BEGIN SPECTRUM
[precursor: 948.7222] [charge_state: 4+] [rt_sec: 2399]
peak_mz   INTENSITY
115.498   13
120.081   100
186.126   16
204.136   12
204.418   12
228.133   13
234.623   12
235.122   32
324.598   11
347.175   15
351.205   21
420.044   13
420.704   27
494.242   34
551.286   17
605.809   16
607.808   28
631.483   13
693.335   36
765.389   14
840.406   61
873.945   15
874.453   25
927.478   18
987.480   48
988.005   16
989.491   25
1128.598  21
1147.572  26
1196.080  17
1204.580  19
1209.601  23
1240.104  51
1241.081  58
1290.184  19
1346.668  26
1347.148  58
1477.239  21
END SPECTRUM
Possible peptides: {"PHSATAQFFINVADNGFLDHTGKNPQGWGYAVFGK": "fairly confident"}
Theoretical neutral mass: 3790.8281 Da | Matched intensity: 64% | From protein: Peptidyl-prolyl cis-trans isomerase (C3Y92_08645, A0A4P6I0N0) | Position in protein: 128-162 | Order not fixed by the main ion series: P1-H2, S3-T5, A6-Q7, D14-F17, L18-D19, H20-N24, P25-G27, W28-V32, G34-K35
Peak identities: 120.081 (Imm-F); 186.126 (y2-H2O); 204.136 (y2); 235.122 (b2); 347.175 (b7++); 351.205 (y3); 420.704 (b8++); 494.242 (b5); 607.808 (b11++); 693.335 (b7); 840.406 (b8); 873.945 (y16++); 874.453 (y16++ isotope); 927.478 (y8); 987.480 (b9); 988.005 (y18++); 1196.080 (y22-NH3++); 1204.580 (y22++); 1209.601 (y11); 1240.104 (y23++); 1346.668 (y25++)

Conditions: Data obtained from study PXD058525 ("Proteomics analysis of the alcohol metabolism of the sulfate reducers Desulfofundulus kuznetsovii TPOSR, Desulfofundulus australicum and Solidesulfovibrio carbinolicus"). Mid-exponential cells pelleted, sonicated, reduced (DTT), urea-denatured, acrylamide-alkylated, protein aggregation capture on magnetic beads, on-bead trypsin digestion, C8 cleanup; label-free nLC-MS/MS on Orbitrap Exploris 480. Recorded for this sample: material: cells; genotype: wild type; treatment: electron donor: ethanol; dose: 20 mM; medium: sulfate basal medium with cobalt and vitamin B12; time: mid-exponential phase. The proteins were cleaved with trypsin. These are HCD spectra acquired on Orbitrap Exploris 480.